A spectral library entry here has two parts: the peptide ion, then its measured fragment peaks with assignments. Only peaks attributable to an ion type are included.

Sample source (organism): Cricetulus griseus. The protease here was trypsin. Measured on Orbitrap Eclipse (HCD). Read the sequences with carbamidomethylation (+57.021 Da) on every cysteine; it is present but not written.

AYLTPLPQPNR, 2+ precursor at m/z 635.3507
<peaks>
136.075  22 immonium Y;
175.118  5 y(1);
183.149  6 PL-CO internal;
187.143  4 LT-CO internal;
207.112  26 a(2);
211.144  4 PL internal;
215.138  12 LT internal;
226.119  3 PQ internal;
235.107  36 b(2);
306.165  9 y(5)++;
348.190  15 b(3);
369.187  2 y(3)-NH3;
386.212  7 y(3);
411.235  6 y(7)++;
431.229  3 b(4)-H2O;
449.239  11 b(4);
461.758  6 y(8)++;
509.298  4 y(9)-H2O++;
611.324  33 y(5);
626.338  5 parent-H2O++;
804.434  3 y(7)-NH3;
821.460  100 y(7);
922.506  22 y(8);
1035.594  9 y(9)
</peaks>
How sure: secure